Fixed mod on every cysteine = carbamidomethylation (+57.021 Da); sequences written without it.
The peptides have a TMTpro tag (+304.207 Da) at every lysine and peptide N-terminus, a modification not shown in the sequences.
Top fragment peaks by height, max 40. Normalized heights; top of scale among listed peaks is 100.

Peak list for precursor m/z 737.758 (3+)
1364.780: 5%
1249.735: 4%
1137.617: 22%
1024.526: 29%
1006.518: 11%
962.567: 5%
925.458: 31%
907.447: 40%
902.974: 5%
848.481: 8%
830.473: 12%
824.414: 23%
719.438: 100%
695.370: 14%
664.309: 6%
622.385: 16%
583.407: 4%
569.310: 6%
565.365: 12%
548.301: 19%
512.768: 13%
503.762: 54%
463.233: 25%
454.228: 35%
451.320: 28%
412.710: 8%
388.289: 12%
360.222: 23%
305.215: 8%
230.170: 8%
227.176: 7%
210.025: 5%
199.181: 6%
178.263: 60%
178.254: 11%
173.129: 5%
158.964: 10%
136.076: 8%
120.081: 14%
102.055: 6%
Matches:
1) QDFETVLLLEPGNK (99%)
Mods: only the fixed ones
Bond coverage: 11 of 13
Protein match: RNA polymerase II-associated protein 3 (Rpap3, Q9D706)
Position in protein: 373-386
Measured neutral mass: 2210.252 Da
Stretches of unproven order: Q1-D2
Fragment ions: y1 at 451.320, y2 at 565.365, y3 at 622.385, y4 at 719.438, y4++ at 360.222, y5 at 848.481, b2 at 548.301, b3 at 695.370, b4 at 824.414, b5 at 925.458, b6 at 1024.526, b7 at 1137.617, y5-H2O at 830.473, b5-H2O at 907.447, b6-H2O at 1006.518, int LL-CO at 199.181, int LL at 227.176, Imm-E at 102.055, Imm-F at 120.081, cleaved tag at 305.215

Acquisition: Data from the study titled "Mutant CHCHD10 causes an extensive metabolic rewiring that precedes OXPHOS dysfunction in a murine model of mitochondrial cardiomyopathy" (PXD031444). Taxonomy: Mus musculus. Experimental condition: material: heart. The protein sample was treated with trypsin for digestion. Instrument and fragmentation method: Orbitrap Fusion Lumos, HCD.